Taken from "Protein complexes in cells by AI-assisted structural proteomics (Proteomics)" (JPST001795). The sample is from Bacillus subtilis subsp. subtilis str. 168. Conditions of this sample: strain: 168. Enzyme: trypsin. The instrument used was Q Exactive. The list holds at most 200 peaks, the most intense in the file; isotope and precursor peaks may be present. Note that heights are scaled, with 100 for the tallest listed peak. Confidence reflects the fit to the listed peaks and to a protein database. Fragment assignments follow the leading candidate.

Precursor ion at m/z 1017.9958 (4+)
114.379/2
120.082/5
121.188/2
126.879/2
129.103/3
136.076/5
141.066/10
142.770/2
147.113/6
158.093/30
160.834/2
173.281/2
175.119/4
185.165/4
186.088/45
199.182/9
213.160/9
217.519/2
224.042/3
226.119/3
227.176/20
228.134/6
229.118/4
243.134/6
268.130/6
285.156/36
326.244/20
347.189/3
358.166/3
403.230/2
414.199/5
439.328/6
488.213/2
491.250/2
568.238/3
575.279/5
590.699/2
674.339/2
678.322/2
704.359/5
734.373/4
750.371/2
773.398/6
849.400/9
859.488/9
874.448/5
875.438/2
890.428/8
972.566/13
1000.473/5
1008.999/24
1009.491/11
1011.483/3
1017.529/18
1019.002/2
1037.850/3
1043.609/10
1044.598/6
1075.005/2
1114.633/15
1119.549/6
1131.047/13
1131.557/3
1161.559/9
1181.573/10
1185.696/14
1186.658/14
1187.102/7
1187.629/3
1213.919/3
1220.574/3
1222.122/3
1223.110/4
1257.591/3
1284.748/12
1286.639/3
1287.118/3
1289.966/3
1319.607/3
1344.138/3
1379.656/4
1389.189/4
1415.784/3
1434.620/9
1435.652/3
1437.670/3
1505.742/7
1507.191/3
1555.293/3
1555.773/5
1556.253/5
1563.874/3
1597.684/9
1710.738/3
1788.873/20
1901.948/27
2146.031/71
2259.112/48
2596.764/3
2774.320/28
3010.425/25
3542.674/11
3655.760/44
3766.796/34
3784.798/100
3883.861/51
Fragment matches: y(34) = 3784.798, y(19) = 2146.031, y(35) = 3883.861, y(20) = 2259.112, b(2) = 186.088, y(33) = 3655.760, b(3) = 285.156, y(34)-H2O = 3766.796, a(2) = 158.093, y(25) = 2774.320, y(17) = 1901.948, y(27) = 3010.425, y(18)++ = 1008.999, int II = 227.176, y(16) = 1788.873, int II-CO = 199.182, y(7) = 849.400, y(27)++ = 1505.742, b(3)-NH3 = 268.130, int IN = 228.134, int IE = 243.134, y(14)++ = 773.398, immonium F = 120.082, y(18)-NH3++ = 1000.473, b(4) = 414.199, y(1) = 175.119, int VE = 229.118, y(6) = 734.373, y(28)++ = 1555.293, y(23)++ = 1286.639, y(24)++ = 1344.138, y(22)++ = 1222.122, b(6)-NH3 = 568.238
Shortlist:
  NAVENGEFVVHVSDEAIIEDINETAASLRPDESELTR (0.99)
Modified residues: none | Mass error: -0.5 ppm | Bonds covered: 18 of 36 | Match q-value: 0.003 | Protein match: Uncharacterized protein YwrF (ywrF, O05220) | Organism: Bacillus subtilis | Observed mass: 4067.954 Da | Stretches of unproven order: N1-A2, N5-V9, H11-V12, A16-I17, N22-E23, T24-P30, E32-T36